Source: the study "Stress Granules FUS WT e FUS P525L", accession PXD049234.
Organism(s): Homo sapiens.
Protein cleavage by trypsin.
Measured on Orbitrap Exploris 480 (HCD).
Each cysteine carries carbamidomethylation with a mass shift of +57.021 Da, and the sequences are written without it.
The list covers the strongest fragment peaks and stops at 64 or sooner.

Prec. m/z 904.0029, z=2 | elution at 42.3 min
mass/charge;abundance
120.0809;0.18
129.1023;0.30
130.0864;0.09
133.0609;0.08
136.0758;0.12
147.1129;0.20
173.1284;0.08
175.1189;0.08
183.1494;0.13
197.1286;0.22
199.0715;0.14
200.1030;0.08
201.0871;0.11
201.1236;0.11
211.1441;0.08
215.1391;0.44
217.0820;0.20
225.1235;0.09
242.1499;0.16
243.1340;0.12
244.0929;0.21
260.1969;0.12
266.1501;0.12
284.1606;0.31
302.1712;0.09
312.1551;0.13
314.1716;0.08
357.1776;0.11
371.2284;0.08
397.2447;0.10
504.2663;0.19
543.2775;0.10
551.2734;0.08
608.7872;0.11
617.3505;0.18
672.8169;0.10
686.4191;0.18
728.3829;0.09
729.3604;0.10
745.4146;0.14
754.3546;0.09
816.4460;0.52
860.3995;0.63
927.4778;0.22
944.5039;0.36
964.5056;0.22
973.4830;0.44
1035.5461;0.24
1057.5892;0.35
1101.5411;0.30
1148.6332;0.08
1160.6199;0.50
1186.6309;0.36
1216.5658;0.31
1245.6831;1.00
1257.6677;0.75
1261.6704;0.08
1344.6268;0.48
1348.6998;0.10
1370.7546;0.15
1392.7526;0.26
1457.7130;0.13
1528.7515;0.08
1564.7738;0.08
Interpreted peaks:
- y1, 175.1189
- y6, 686.4191
- y8, 964.5056
- y9, 1035.5461
- y10, 1148.6332
- y11, 1245.6831
- y12, 1392.7526
- b2, 215.1391
- b3, 302.1712
- b2-H2O, 197.1286
- b3-H2O, 284.1606
- b4-H2O, 397.2447
- immonium F, 120.0809
- immonium Y, 136.0758
Shortlist: {"LTSIFPIAYDGEVLLR": "high, 99%"}
Modifications: none; Calculated monoisotopic mass: 1805.9927 Da; Precursor mass error: -0.8 ppm; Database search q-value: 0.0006; Taxon: Homo sapiens; Neutral mass: 1805.991 Da
Probably co-isolated: EISESTPVEEVEALFK, 2+, precursor 903.95. Ions: y1 147.1129, b2 243.1340, y10 1160.6199, y11 1261.6704, y12 1348.6998, y14 1564.7738